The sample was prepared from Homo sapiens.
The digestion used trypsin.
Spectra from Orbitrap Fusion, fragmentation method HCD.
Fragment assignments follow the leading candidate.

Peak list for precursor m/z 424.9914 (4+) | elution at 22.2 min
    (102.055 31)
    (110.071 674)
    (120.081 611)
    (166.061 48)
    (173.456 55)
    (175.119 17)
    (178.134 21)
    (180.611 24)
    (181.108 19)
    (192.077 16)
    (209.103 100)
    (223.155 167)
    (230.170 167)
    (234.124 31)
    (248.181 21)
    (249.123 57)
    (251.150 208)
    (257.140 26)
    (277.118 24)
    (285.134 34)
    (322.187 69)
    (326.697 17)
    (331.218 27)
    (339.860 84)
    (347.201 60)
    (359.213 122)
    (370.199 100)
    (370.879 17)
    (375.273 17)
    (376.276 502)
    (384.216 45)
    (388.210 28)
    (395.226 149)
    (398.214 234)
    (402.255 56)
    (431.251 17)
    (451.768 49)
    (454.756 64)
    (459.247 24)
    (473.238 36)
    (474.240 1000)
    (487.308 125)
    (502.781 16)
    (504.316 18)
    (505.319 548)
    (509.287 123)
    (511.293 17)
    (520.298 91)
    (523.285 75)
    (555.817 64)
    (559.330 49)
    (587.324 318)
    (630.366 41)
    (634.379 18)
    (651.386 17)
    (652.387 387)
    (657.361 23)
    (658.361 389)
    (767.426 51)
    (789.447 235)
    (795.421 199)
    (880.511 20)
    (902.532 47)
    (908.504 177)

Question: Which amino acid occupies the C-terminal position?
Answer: K = lysine.

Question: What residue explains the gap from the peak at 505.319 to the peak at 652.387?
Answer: Gap: 147.068 | Match: phenylalanine (F) | Residue mass: 147.068

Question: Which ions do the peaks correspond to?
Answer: [(376.276, "y1+"), (505.319, "y2+"), (652.387, "y3+"), (326.697, "y3++"), (789.447, "y4+"), (395.226, "y4++"), (902.532, "y5+"), (451.768, "y5++"), (520.298, "y6++"), (347.201, "y6+++"), (555.817, "y7++"), (370.879, "y7+++"), (359.213, "b1+"), (474.240, "b2+"), (587.324, "b3+"), (658.361, "b4+"), (795.421, "b5+"), (398.214, "b5++"), (908.504, "b6+"), (454.756, "b6++"), (523.285, "b7++"), (487.308, "y2-H2O+"), (634.379, "y3-H2O+"), (511.293, "y6-H2O++"), (331.218, "a1+"), (559.330, "a3+"), (630.366, "a4+"), (767.426, "a5+"), (880.511, "a6+"), (181.108, "int AH-CO"), (209.103, "int AH"), (223.155, "int HL-CO"), (249.123, "int FE-CO"), (251.150, "int HL"), (257.140, "int HF-CO"), (277.118, "int FE"), (285.134, "int HF"), (322.187, "int LAH"), (388.210, "int HLH"), (459.247, "int AHLH"), (102.055, "immonium E"), (110.071, "immonium H"), (120.081, "immonium F"), (230.170, "cleaved tag")]

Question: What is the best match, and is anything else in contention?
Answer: {"[+229.1629]-EDLAHLHFEK[+229.1629]": "very strong, 99%"}